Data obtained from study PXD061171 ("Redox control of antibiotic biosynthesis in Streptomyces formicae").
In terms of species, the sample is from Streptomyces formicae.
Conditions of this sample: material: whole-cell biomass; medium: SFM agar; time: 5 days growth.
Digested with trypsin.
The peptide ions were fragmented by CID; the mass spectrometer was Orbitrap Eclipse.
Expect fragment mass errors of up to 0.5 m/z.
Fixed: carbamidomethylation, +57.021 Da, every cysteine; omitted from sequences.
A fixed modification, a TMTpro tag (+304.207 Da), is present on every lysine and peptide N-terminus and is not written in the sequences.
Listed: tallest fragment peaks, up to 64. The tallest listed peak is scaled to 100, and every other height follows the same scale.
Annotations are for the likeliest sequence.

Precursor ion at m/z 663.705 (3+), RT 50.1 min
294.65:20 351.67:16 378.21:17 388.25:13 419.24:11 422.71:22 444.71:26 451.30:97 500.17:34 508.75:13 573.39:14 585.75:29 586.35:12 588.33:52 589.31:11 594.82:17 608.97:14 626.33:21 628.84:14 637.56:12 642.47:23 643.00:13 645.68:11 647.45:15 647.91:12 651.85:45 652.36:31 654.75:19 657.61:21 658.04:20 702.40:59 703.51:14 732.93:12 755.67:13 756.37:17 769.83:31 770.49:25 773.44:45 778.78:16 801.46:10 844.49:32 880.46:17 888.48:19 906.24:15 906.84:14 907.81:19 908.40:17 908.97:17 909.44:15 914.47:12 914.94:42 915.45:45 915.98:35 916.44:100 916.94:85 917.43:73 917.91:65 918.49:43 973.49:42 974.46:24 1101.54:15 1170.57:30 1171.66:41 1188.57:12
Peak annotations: 451.30 y1 | 588.33 y2 | 294.65 y2++ | 702.40 y3 | 351.67 y3++ | 801.46 y4 | 888.48 y5 | 444.71 y5++ | 508.75 y6++ | 608.97 y8++ | 419.24 b2 | 773.44 b6 | 844.49 b7 | 422.71 b7++ | 973.49 b8 | 1101.54 b9 | 1188.57 b10 | 594.82 b10++ | 769.83 b13++ | 1170.57 b10-H2O | 585.75 b10-H2O++ | 573.39 b4 or y7++ | 589.31 y2 isotope | 703.51 y3 isotope | 974.46 b8 isotope
First choice: GGPGSIAEQSVNHK
P(correct): 99%
Modified residues: only the fixed ones
Molecular formula: C73[13C]14H143N21[15N]4O27
Calculated monoisotopic mass: 1988.0936 Da
Explained intensity: 39%
Bonds covered: 9 of 13
From protein: Alkaline phosphatase (KY5_4199c, A0A291QCJ4)
Residues: 193-206
Observed mass: 1988.093 Da